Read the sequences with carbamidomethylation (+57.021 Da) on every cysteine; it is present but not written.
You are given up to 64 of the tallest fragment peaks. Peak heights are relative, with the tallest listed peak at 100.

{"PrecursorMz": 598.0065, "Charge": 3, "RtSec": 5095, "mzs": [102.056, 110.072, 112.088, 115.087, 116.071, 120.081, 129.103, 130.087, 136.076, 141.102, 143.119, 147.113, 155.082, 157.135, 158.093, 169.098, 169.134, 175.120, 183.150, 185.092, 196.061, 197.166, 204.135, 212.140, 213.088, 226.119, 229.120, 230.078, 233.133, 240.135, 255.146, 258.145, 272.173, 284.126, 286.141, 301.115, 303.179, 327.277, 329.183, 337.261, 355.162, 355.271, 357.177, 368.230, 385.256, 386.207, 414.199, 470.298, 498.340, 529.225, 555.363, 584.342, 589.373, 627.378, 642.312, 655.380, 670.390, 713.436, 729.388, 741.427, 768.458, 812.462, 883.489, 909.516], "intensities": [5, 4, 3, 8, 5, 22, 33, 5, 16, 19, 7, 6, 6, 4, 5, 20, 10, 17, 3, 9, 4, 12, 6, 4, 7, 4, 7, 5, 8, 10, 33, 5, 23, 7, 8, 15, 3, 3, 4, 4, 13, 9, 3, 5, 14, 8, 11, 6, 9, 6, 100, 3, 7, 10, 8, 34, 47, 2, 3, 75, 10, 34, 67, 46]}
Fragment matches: 175.120 (y1 +R), 272.173 (y2 +P), 385.256 (y3 +L), 498.340 (y4 +L), 555.363 (y5 +G), 670.390 (y6 +D), 741.427 (y7 +A), 812.462 (y8 +A), 909.516 (y9 +P), 355.271 (b3 +KIL), 470.298 (b4 +N[Deamidated]), 584.342 (b6 +GG), 655.380 (b7 +A), 768.458 (b8 +I), 883.489 (b9 +D), 158.093 (y1-17), 255.146 (y2-17), 368.230 (y3-17), 337.261 (b3-18), 169.134 (b3-18(2+)), 327.277 (a3), 141.102 (int PA-28), 169.098 (int PA), 185.092 (int DP-28), 213.088 (int DP), 229.120 (int LN[Deamidated]), 230.078 (int N[Deamidated]GG), 240.135 (int PAA), 284.126 (int DPA), 286.141 (int LN[Deamidated]G), 301.115 (int N[Deamidated]GGA), 355.162 (int DPAA), 357.177 (int GAID), 112.088 (Imm-R-17)
Sequence: KILN[Deamidated]GGAIDPAADGLLPR
Match confidence: secure, 99%
Other candidates: none
Theoretical neutral mass: 1790.9890 Da
Explained intensity: 75%
Cleavages seen: 14 of 17
Protein match: Glycine/betaine/sarcosine/D-proline reductase family selenoprotein B (HMPREF9195_00486, A0AA87TFR0)
Precursor neutral mass: 1790.998 Da
Residues whose order the peaks leave open: K1-L3

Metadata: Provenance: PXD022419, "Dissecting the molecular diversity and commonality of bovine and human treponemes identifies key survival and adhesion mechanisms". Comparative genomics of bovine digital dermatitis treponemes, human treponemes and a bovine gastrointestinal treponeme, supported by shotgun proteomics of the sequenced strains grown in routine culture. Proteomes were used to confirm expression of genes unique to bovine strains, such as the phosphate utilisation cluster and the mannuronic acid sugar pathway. Recorded for this sample: organism: Treponema sp. T19; material: cell pellet. The protein sample was treated with trypsin for digestion. Run on Q Exactive.